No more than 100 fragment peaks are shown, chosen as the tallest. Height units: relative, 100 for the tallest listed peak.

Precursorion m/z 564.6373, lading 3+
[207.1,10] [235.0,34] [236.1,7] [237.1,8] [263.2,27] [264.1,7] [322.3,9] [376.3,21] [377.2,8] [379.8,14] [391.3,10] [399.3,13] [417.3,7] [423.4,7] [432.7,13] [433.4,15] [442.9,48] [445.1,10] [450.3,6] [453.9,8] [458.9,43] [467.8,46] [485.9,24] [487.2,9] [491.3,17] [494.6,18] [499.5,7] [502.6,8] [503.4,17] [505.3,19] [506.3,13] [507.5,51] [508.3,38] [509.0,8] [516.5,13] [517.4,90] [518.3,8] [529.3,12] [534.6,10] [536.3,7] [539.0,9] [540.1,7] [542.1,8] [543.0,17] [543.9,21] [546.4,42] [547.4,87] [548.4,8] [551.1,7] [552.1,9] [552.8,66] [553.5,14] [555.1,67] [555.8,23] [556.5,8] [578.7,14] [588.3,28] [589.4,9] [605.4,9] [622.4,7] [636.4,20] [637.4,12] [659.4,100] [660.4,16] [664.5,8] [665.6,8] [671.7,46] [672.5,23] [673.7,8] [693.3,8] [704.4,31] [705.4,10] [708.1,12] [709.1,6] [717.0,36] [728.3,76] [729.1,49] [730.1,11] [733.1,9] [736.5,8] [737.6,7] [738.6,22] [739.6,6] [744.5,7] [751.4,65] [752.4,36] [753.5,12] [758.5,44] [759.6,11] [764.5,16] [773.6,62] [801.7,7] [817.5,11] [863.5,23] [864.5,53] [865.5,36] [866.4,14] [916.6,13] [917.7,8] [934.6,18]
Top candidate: TRFGLETEVANDVIK
Posterior probability: 90%
Calculated mass: 1690.8890 Da
Cleavages seen: 6 of 14
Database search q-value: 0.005
Observed mass: 1690.890 Da
Order not fixed by the main ion series: T1-E6, T7-E8, N11-V13
Annotated peaks: 379.8 is y(7)++ | 467.8 is b(8)++ | 517.4 is b(9)++ | 552.8 is b(10)++ | 588.3 is y(5) | 589.4 is y(5) 13C | 659.4 is y(6) | 660.4 is y(6) 13C | 704.4 is b(6) | 705.4 is b(6) 13C | 717.0 is b(13)++ | 758.5 is y(7) | 759.6 is y(7) 13C | 773.6 is b(14)++ | 934.6 is b(8)

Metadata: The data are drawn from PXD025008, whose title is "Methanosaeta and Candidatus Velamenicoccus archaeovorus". Digestion enzyme: trypsin. Peptides were fragmented with CID and the spectra were recorded on LTQ Orbitrap Velos. Fragments were measured at unit resolution, so match them within 0.5 m/z.